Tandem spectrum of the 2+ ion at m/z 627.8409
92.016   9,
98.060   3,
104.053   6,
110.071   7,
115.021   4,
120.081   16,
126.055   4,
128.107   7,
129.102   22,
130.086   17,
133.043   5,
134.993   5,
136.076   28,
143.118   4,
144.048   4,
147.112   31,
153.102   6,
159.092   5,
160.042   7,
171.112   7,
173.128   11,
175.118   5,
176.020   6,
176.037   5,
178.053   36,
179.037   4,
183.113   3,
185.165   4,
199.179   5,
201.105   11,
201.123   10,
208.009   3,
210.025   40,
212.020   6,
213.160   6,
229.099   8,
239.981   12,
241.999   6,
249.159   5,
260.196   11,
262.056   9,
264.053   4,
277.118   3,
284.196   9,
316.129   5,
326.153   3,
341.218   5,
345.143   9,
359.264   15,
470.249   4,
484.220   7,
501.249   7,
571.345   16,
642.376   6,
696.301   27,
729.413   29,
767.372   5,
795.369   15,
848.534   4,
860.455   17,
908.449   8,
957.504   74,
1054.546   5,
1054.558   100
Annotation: 1054.56 [y10]; 957.50 [y9]; 147.11 [y1]; 729.41 [y7]; 129.10 [y1-H2O]; 860.46 [y8]; 130.09 [y1-NH3]; 571.35 [y5]; 359.26 [y3]; 173.13 [a2]; 201.11 [int. PM-CO]; 260.20 [y2]; 201.12 [b2]; 229.10 [int. PM]; 484.22 [int. PPMSA]; 104.05 [imm M]; 213.16 [int. VL]; 642.38 [y6]; 316.13 [int. PMS]; 470.25 [y9-H2O(2+)]; 185.17 [int. VL-CO]; 183.11 [b2-H2O]; 326.15 [int. PPM]
Sequences that fit: {"VTPPMSAPDVLK": "very strong, 99%"}
Mass error: -1.4 ppm; Matched intensity: 53%; Bond coverage: 9 of 11; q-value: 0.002; Protein match: Sulfide:quinone oxidoreductase, mitochondrial (Sqor, Q9R112); Position in protein: 294-305; Specificity: one end was not made by the enzyme; Order not fixed by the main ion series: V1-T2, P8-D9

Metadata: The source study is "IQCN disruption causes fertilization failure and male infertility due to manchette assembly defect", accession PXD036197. Sample origin: Mus musculus. Sample details: strain: C57BL/6J; material: testis; time: 8 weeks of age; extract: calmodulin immunoprecipitation eluate. Proteins were subjected to digestion with trypsin. For these measurements the instrument was Q Exactive HF. Multiply charged fragments may be listed at their singly charged m/z, since the data were charge-deconvoluted.